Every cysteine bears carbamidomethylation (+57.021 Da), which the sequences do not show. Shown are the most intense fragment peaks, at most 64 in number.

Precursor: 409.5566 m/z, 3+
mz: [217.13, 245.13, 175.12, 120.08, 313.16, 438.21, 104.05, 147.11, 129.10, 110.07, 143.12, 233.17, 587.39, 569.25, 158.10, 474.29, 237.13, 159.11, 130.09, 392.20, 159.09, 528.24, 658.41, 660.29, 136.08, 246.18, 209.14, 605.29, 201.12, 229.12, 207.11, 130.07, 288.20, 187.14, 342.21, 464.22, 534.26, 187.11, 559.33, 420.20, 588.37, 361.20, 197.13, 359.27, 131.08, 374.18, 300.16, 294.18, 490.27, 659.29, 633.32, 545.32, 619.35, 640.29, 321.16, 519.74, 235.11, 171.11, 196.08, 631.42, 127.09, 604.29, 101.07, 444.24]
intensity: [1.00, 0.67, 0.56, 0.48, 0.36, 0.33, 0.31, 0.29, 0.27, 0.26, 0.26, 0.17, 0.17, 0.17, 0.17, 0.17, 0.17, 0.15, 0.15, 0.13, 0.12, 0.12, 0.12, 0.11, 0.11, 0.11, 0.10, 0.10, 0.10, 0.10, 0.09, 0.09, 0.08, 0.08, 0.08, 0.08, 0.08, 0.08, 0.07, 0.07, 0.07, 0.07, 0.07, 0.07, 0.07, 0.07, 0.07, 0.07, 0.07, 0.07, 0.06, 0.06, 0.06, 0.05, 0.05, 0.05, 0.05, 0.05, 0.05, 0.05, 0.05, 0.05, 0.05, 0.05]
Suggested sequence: HVSNMALDLVK (confidence 99%)
Mass error: -0.8 ppm
Matched intensity: 29%
Bond coverage: 8 of 10
Protein: Serine/threonine-protein kinase Chk2 (CHEK2, A1EAT1)
Organism: Gallus gallus
Order not shown by the fragments: H1-V2, S3-N4
Explained peaks: 104.05: imm. M; 110.07: imm. H; 129.10: y(1)-H2O; 130.09: y(1)-NH3; 147.11: y(1); 209.14: a(2); 237.13: b(2); 246.18: y(2); 300.16: ALD internal; 342.21: LDL internal; 359.27: y(3); 420.20: b(4)-H2O; 438.21: b(4); 474.29: y(4); 569.25: b(5); 640.29: b(6); 658.41: y(6)

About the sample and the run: Recorded for this sample: organism: Gallus gallus; fraction: high-pH fraction 7. Protease used: trypsin. Fragmentation was carried out by HCD, with Q Exactive as the instrument.